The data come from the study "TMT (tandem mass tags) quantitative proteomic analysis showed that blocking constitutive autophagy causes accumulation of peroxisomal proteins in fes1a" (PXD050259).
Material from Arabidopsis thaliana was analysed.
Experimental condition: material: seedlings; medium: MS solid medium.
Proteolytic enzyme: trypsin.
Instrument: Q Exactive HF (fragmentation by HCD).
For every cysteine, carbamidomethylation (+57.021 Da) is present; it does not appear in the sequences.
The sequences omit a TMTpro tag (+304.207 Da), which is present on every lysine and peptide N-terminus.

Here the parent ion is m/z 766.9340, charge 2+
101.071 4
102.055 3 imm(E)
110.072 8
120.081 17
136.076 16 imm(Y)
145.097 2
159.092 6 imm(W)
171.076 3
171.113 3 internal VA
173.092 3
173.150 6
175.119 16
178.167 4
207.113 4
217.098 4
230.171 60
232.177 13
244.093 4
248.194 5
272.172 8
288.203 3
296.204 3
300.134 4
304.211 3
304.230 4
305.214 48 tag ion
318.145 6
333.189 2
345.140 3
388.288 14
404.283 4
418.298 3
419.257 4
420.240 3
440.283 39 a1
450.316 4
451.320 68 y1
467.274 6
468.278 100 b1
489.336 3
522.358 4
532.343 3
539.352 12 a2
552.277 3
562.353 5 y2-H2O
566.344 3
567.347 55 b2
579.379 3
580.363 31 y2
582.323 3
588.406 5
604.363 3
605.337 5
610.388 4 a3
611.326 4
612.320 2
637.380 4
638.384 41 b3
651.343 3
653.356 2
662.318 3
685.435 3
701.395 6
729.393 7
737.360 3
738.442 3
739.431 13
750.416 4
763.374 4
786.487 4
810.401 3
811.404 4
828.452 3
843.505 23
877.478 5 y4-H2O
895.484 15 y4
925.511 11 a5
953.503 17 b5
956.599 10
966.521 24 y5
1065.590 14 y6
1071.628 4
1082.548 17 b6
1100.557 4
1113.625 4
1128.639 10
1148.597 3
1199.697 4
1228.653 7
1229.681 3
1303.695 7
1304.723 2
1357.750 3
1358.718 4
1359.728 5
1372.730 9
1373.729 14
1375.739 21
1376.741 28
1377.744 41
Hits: {"YVAEWEK": 0.80}
Precursor neutral mass: 1531.853 Da